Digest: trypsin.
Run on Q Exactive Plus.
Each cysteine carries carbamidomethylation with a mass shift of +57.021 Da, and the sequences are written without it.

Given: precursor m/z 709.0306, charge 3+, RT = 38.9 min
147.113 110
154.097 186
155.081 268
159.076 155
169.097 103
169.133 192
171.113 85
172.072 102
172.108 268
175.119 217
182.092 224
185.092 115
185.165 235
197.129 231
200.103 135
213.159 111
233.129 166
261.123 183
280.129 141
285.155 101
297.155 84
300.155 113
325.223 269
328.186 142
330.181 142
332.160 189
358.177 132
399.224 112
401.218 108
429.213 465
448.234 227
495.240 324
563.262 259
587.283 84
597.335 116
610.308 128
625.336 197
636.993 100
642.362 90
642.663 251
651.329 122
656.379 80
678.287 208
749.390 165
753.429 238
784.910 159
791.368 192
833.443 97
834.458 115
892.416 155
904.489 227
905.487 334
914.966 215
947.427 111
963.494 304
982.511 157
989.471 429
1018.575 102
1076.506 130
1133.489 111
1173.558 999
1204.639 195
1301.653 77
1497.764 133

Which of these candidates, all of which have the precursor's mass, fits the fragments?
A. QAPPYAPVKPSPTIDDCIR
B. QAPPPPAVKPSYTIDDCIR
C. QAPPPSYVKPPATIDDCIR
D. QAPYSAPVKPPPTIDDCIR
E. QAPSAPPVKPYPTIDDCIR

A, namely QAPPYAPVKPSPTIDDCIR.

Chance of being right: 0.99
Fragment assignments:
1173.558	y10
429.213	int(APPY)
989.471	y8
495.240	y8++
963.494	y17++
325.223	int(PVK)
172.108	a2
563.262	y4
642.663	y17+++
197.129	int(PV)
448.234	y3
182.092	b2-H2O
175.119	y1
914.966	y16++
678.287	y5
625.336	int(PPYAPV)
791.368	y6
169.133	int(PV-CO)
332.160	int(PYA)
261.123	int(PY)
233.129	int(PY-CO)
749.390	y13++
784.910	y14++
892.416	y7
280.129	b3-NH3
200.103	b2
1497.764	y13
358.177	int(PPY)
1076.506	y9
651.329	y11++
185.092	int(PS)
169.097	int(AP)
297.155	b3
587.283	y10++
656.379	int(PYAPVK)
1301.653	y11
Further peaks fit a co-eluting peptide: VIDAIATQNITTR (2+, m/z 708.40): b2 213.159, b3 328.186, b4 399.224, y7 833.443, y8 904.489